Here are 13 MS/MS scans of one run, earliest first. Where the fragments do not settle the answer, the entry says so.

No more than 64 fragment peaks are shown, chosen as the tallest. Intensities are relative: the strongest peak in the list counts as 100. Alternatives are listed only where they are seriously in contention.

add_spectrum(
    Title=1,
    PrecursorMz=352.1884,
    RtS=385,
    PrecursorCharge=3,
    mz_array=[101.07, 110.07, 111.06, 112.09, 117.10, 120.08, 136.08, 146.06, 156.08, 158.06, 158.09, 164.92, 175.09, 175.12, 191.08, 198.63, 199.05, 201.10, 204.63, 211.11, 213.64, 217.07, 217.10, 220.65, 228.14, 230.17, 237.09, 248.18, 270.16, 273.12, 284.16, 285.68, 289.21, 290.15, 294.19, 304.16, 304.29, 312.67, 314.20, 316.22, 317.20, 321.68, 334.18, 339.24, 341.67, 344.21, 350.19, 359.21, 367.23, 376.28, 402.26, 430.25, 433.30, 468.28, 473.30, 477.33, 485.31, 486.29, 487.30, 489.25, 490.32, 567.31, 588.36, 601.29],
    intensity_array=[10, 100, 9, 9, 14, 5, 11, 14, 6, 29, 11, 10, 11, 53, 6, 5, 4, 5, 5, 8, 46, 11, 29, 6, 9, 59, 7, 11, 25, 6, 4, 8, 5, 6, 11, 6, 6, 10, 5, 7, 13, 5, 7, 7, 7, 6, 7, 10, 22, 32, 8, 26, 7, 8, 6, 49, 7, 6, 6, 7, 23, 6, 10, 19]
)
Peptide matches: none found

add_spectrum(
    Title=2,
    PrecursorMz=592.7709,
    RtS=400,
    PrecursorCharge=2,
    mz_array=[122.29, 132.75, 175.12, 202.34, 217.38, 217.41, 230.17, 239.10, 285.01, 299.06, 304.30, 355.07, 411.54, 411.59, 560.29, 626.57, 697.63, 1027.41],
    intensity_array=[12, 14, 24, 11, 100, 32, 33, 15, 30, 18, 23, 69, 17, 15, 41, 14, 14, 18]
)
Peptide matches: no confident match

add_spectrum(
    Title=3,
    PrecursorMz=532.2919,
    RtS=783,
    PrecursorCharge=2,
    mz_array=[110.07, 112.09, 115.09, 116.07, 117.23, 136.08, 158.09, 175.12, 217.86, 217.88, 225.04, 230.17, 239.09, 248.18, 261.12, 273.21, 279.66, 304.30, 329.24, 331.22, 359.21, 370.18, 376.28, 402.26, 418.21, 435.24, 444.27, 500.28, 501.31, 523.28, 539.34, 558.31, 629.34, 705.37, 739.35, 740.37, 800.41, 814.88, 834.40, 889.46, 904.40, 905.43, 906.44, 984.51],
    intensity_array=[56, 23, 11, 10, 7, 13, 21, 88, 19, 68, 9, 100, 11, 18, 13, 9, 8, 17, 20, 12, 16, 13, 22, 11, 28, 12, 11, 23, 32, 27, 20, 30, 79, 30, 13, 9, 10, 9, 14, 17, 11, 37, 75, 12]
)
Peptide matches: not identified

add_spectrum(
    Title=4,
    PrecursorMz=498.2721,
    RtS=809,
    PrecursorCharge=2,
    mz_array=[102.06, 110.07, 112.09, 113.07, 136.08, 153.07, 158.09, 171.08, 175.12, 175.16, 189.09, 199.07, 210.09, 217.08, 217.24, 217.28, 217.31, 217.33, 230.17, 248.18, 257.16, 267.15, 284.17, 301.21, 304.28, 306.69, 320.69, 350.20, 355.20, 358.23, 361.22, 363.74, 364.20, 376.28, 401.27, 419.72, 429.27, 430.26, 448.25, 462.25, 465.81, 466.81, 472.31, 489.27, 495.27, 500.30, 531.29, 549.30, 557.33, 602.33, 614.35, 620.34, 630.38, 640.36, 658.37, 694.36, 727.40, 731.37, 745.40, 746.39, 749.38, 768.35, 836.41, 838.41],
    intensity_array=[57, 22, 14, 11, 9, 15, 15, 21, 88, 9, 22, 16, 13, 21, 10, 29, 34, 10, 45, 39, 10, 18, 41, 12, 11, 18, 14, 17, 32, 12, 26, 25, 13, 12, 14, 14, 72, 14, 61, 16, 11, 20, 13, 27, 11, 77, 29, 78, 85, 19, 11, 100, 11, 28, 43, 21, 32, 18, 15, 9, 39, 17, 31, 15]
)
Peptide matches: unassigned
A peptide near this m/z would explain some peaks: (+229.16)-AGAAGTSEATSSVR (3+), giving y(1) 175.12, b(2) 358.23, y(3) 361.22, b(3) 429.27, y(4) 448.25, b(4) 500.30, y(5) 549.30, b(5) 557.33, y(6) 620.34, b(6) 658.37, b(7) 745.40, y(7) 749.38, y(8) 836.41

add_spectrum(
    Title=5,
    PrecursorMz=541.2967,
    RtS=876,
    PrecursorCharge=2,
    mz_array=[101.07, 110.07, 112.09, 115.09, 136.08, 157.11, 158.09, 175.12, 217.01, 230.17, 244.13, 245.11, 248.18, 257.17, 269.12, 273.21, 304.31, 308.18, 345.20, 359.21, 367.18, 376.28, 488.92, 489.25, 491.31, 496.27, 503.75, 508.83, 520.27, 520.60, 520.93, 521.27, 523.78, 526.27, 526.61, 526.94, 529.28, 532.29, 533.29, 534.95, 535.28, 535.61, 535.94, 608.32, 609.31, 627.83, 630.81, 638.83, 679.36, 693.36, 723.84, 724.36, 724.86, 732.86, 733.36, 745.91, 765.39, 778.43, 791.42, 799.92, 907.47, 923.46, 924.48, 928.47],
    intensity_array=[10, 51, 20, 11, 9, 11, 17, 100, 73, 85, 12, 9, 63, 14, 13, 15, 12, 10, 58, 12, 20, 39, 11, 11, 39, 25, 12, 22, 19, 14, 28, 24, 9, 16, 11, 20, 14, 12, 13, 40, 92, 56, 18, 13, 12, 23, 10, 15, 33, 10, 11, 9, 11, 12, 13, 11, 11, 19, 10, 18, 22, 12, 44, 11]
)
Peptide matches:
* (+229.16)-SYQAVER	more likely than not
Matched peaks: {"101.07": "immonium Q", "112.09": "immonium R-NH3", "136.08": "immonium Y", "157.11": "y(1)-H2O", "158.09": "y(1)-NH3", "175.12": "y(1)", "230.17": "whole tag", "532.29": "p-H2O^2", "608.32": "b(3)", "679.36": "b(4)", "765.39": "y(6)", "778.43": "b(5)", "907.47": "b(6)"}

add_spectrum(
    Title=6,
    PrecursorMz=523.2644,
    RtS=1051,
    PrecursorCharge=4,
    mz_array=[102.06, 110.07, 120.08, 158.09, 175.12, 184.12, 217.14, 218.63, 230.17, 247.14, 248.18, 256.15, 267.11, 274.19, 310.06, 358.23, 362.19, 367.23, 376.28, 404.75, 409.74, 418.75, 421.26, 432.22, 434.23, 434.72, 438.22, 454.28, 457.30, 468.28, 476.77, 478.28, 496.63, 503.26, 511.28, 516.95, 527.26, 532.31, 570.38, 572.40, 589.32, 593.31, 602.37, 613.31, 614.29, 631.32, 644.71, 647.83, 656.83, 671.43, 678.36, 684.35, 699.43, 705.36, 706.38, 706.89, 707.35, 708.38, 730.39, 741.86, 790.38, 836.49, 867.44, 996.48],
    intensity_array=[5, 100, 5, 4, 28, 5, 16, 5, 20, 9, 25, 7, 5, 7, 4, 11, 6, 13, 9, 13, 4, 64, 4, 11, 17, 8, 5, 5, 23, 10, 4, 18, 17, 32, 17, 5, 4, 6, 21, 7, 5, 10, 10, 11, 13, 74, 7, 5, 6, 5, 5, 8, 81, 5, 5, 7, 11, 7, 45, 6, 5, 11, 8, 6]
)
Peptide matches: no confident match

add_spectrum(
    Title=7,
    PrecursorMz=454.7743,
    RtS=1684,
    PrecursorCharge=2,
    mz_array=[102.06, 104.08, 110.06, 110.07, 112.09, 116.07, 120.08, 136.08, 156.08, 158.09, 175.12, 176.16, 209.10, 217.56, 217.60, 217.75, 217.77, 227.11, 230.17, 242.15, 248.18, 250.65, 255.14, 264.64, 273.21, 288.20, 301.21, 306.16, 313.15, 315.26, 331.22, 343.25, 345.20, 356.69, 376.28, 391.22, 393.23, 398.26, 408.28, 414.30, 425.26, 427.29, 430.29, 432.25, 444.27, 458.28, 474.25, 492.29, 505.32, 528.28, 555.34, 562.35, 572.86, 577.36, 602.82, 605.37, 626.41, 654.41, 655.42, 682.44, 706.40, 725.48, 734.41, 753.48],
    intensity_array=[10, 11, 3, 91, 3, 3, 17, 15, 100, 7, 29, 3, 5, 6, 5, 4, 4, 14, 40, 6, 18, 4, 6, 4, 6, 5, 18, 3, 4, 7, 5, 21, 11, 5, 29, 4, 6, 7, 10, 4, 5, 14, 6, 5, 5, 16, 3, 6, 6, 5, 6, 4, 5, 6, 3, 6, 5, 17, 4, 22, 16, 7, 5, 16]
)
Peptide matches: none found

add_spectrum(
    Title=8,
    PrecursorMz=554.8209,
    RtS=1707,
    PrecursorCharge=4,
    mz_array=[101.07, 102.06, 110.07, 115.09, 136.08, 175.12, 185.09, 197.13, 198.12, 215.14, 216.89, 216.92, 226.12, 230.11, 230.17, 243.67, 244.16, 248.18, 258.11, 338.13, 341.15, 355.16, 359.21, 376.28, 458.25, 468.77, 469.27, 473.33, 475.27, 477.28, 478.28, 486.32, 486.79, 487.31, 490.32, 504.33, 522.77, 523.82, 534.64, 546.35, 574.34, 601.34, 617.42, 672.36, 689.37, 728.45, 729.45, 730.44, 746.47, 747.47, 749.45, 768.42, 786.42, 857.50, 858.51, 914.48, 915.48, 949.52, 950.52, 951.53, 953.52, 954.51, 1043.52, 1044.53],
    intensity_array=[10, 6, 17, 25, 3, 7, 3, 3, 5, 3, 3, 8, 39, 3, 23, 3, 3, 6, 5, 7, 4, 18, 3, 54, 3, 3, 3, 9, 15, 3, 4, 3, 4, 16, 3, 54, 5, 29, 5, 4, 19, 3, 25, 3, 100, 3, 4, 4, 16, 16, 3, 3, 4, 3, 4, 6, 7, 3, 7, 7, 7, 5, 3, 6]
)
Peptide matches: unidentified

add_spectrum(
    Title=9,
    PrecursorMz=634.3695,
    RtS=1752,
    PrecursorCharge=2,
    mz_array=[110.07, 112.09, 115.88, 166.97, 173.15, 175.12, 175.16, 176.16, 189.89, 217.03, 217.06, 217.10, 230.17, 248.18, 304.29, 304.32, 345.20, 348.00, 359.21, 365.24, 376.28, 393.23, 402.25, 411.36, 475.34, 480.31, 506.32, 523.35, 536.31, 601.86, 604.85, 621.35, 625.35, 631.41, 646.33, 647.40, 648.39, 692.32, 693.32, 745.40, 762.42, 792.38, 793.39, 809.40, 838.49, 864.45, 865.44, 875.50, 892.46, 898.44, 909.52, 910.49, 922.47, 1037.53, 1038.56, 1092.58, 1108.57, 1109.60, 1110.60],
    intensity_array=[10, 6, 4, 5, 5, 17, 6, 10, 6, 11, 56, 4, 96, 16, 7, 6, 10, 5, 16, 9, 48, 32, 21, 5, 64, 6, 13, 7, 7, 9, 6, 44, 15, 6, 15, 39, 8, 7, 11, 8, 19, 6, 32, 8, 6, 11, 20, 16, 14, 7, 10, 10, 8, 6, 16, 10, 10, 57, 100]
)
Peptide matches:
* (+229.16)-EASEVFK(+229.16)	more likely than not
Matched peaks: {"230.17": "whole tag", "359.21": "b(1)", "376.28": "y(1)", "506.32": "y(2)-NH3", "523.35": "y(2)", "625.35": "p-H2O^2", "646.33": "b(4)", "745.40": "b(5)", "838.49": "y(5)", "892.46": "b(6)", "909.52": "y(6)"}

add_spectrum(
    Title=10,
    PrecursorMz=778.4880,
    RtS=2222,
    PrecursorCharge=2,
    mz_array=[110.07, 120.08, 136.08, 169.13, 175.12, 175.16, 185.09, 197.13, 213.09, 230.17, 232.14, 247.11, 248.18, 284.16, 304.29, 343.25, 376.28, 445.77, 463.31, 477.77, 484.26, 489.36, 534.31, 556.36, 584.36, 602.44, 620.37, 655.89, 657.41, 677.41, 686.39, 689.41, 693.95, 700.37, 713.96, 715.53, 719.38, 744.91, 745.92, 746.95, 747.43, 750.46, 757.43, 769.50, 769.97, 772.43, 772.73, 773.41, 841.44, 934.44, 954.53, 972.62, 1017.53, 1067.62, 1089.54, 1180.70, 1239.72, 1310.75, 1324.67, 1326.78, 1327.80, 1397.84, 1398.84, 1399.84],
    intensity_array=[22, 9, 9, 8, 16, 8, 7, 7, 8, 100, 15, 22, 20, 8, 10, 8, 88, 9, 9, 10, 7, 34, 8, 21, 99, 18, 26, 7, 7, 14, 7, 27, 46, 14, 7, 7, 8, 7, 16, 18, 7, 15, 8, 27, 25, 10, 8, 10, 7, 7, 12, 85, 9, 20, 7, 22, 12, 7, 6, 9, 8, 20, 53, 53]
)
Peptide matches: unknown

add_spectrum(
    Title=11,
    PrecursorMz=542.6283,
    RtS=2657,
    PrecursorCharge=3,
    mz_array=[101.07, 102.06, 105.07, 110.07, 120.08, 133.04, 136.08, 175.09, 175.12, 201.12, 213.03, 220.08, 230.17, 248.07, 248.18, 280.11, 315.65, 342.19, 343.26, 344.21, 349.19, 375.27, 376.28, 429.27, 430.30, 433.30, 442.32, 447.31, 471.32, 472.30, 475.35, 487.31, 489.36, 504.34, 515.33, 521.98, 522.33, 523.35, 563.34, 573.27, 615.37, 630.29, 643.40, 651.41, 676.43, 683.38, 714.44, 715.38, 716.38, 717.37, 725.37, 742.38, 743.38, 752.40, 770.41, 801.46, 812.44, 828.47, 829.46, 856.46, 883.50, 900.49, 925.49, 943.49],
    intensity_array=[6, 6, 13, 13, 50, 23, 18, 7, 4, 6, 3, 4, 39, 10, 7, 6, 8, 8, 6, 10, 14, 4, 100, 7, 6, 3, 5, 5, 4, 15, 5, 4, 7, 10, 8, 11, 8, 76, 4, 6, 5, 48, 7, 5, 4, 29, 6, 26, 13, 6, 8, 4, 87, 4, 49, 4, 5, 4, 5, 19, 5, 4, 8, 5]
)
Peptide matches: no confident match

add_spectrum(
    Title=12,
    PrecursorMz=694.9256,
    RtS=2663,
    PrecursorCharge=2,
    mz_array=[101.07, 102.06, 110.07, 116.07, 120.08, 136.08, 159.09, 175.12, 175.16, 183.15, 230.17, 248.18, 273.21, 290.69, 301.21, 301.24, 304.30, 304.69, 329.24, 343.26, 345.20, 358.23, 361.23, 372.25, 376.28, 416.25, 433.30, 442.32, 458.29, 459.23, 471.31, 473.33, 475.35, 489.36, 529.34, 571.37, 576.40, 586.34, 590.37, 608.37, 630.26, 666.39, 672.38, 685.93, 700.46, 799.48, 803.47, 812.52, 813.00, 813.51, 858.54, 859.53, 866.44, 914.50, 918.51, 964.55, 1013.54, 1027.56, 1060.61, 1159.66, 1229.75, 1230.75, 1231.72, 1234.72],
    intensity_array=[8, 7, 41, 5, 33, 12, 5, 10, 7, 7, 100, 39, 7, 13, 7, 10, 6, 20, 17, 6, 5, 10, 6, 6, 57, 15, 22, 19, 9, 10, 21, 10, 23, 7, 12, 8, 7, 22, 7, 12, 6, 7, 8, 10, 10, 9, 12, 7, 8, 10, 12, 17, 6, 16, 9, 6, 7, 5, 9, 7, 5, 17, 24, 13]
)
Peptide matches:
* (+229.16)-VEVEVEVK(+229.16)	about even
Matched peaks: {"102.06": "immonium E", "230.17": "whole tag", "301.24": "a(1)", "329.24": "b(1)", "376.28": "y(1)", "458.29": "b(2)", "475.35": "y(2)", "685.93": "p-H2O^2", "914.50": "b(6)", "1060.61": "y(7)"}

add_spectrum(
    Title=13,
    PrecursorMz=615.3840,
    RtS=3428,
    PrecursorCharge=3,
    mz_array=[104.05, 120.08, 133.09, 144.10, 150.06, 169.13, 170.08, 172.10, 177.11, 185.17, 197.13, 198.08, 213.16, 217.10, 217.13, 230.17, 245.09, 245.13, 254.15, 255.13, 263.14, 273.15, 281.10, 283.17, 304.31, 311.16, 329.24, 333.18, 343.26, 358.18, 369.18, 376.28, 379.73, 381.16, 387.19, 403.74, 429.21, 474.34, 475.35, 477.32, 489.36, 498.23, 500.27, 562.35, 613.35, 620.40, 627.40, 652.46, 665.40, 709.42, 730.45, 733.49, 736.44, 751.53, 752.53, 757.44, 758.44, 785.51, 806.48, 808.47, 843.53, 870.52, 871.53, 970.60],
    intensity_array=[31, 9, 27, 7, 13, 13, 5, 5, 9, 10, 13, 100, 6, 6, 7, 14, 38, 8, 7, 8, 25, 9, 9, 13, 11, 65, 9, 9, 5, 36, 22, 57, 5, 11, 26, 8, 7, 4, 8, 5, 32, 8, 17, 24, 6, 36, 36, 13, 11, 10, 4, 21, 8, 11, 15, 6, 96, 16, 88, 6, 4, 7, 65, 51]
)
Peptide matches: unidentified

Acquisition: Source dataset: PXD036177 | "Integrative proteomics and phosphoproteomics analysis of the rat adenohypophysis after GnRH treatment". Material from Rattus norvegicus was analysed. Sample details: material: adenohypophysis; multiplexed conditions: negative control and GnRH (gonadorelin) treated. Enzymatic digestion was performed using trypsin. Mass spectrometer: Q Exactive HF. Fragmentation method: HCD.